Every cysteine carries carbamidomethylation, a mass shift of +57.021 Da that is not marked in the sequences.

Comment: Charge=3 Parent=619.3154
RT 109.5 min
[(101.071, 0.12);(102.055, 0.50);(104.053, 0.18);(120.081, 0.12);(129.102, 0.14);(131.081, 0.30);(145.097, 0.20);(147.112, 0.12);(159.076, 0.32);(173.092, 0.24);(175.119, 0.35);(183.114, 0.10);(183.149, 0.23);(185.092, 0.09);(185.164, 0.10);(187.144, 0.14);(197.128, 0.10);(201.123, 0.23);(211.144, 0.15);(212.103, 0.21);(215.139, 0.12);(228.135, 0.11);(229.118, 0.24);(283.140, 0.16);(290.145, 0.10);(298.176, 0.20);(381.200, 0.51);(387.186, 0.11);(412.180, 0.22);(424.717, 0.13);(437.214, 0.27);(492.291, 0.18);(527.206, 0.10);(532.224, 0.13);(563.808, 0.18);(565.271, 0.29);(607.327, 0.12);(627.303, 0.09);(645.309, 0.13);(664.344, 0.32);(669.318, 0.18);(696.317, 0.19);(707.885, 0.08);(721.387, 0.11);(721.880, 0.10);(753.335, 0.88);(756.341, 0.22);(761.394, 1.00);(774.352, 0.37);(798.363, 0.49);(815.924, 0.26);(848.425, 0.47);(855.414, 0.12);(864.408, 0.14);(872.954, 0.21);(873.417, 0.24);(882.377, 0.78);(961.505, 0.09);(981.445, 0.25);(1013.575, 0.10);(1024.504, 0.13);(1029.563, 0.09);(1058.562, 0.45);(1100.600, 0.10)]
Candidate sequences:
* SALDPNAEPLSPGDFIGR [90%]
Elemental formula: C81H126N22O28
Precursor error: +7.1 ppm
Explained intensity: 42%
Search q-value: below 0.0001
Neutral mass: 1854.924 Da
Stretches of unproven order: S1-A2, L3-D4, P5-A7, F15-G17
Peak labels: immonium E (102.055), immonium F (120.081), a2 (131.081), b2 (159.076), y1 (175.119), int. PNA (283.140), int. PLS (298.176), y7 2+ (381.200), b4 (387.186), int. PNAE (412.180), y8 2+ (424.717), y4 (492.291), y5 (607.327), y6 (664.344), b7 (669.318), y7 (761.394), b8 (798.363), y8 (848.425), y9 (961.505), y10 (1058.562)
Probably mixed in: TAETELEVVEGMQFDR, 3+, precursor 618.62. Ions: b2 (173.092), y2 (290.145), y3 (437.214), b5 (532.224), y4 (565.271), b6 (645.309), y5 (696.317), y6 (753.335), b7 (774.352), b8 (873.417), y7 (882.377), y8 (981.445)

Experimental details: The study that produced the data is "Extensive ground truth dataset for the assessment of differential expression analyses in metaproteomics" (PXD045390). Enzyme: trypsin. Setup: Orbitrap Exploris 480, HCD.